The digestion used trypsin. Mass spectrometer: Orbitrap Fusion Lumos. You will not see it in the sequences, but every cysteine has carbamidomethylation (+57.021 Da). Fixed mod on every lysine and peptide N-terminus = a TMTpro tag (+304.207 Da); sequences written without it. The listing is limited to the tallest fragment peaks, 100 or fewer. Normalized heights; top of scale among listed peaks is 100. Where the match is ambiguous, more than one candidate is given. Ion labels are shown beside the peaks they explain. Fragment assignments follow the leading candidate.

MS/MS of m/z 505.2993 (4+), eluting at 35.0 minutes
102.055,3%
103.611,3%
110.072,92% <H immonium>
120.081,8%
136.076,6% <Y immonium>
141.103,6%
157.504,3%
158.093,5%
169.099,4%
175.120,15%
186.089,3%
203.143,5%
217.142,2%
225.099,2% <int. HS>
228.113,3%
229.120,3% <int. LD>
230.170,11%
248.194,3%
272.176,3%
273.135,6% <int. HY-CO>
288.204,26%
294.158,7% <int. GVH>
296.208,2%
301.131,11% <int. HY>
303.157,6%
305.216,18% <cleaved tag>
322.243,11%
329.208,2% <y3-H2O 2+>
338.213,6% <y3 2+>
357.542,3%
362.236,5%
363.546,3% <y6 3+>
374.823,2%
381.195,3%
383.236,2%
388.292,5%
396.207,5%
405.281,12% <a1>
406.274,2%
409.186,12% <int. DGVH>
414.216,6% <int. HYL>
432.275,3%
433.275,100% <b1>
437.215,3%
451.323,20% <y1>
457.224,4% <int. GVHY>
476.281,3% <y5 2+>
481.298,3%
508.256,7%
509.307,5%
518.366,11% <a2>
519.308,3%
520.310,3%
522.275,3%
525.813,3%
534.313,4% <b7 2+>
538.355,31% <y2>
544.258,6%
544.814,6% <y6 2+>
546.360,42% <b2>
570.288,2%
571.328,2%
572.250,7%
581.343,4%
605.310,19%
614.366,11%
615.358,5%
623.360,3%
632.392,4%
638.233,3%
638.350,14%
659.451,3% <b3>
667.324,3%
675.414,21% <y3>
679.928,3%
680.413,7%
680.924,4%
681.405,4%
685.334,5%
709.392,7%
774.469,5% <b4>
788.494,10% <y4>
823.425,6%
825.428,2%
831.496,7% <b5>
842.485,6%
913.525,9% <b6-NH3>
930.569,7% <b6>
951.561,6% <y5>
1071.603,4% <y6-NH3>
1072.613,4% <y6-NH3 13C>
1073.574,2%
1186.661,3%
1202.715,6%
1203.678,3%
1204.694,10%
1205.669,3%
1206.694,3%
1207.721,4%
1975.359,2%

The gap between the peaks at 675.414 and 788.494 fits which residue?
The distance between the peaks is 113.080, which fits the residue mass of leucine or isoleucine (L/I), 113.084.

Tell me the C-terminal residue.
That is lysine (K).

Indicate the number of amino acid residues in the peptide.
12 residues.

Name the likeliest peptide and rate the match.
QILDGVHYLHSK, 99%

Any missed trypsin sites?
None.